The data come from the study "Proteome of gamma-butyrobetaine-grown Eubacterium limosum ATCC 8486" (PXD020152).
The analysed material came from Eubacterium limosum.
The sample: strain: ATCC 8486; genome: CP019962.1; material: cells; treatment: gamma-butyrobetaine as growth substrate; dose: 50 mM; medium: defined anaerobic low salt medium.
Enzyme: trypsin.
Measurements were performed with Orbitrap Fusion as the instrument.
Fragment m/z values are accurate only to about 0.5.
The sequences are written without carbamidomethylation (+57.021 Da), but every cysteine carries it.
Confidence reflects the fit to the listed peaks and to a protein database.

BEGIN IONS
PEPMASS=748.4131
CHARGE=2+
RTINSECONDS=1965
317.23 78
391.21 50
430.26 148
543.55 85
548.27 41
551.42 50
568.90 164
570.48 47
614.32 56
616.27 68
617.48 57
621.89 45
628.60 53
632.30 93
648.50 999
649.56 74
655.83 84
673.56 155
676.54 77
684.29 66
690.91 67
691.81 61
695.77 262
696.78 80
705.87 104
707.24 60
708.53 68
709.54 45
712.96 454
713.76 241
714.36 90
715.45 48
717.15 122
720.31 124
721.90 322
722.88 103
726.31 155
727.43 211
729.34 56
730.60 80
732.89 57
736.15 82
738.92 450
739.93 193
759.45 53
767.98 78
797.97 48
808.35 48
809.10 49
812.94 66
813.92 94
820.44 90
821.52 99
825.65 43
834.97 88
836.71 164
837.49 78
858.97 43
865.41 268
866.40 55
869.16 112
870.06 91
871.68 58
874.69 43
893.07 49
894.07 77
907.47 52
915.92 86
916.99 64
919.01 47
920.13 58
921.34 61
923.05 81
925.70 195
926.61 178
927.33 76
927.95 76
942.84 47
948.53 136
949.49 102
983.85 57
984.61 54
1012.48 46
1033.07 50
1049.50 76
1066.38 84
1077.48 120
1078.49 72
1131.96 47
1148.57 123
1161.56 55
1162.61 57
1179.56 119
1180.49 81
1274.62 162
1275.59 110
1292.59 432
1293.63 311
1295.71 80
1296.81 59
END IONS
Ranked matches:
1. TVFAEQNYLLIGK | 0.99
PTMs: none | Calculated mass: 1494.8082 Da | Matched intensity: 35% | Bonds covered: 8 of 12 | Neutral mass: 1494.812 Da | Order not fixed by the main ion series: T1-V2, N7-L9, G12-K13
What each peak is: y11++ 648.50; precursor-H2O++ 738.92; b11 1292.59; b11 13C 1293.63; b11-H2O 1274.62; y4 430.26; y8 948.53; y10 1148.57; y9 1077.48; b10 1179.56; y8 13C 949.49; y7 820.44; b9 1066.38; b10 13C 1180.49; y11 1295.71; y3 317.23; b9-NH3 1049.50; y9 13C 1078.49; y11 13C 1296.81; b10-NH3 1162.61; b10-H2O 1161.56; a4 391.21; b5 548.27